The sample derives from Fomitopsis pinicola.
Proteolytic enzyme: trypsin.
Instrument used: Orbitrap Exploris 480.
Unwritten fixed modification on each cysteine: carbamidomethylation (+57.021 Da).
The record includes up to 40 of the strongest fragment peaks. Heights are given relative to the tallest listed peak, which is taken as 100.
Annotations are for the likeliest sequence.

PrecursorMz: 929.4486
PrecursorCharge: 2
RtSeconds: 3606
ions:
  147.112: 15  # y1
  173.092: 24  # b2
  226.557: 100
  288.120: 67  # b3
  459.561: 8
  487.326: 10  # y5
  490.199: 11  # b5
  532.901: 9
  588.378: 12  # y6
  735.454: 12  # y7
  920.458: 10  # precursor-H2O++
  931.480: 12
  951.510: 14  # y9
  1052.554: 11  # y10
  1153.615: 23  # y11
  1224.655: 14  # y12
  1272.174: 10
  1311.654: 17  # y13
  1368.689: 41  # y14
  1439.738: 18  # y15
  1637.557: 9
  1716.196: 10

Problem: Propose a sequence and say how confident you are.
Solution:
1. TADMAGSATTSEFTGAVIK (firm)

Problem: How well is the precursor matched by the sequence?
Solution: The calculated value is m/z 929.4486, and the resulting error is 0.0 ppm.

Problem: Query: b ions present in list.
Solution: b2, b3 and b5.

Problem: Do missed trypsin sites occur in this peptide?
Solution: No site was missed.